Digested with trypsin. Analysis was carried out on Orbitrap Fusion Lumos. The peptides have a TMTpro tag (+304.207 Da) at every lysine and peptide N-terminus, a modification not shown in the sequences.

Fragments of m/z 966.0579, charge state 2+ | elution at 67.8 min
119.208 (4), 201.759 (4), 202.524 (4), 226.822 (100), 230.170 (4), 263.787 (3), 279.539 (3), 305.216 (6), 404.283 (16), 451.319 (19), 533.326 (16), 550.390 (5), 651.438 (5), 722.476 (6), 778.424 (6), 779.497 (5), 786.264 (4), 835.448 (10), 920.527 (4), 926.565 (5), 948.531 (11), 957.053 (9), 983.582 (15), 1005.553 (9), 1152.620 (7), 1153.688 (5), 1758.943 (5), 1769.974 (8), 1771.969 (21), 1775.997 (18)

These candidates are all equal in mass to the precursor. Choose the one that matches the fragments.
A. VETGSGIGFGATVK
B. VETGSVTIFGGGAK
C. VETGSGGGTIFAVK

Best fit: A
Looking at matched b and y ions, we get 15 for A, 5 for B and 7 for C.

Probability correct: 0.99
Fragment matches: 305.216 is tag ion, 404.283 is b1, 451.319 is y1, 533.326 is b2, 550.390 is y2, 651.438 is y3, 722.476 is y4, 778.424 is b5, 779.497 is y5, 835.448 is b6, 926.565 is y6, 948.531 is b7, 957.053 is precursor-H2O²⁺, 983.582 is y7, 1005.553 is b8, 1152.620 is b9, 1153.688 is y9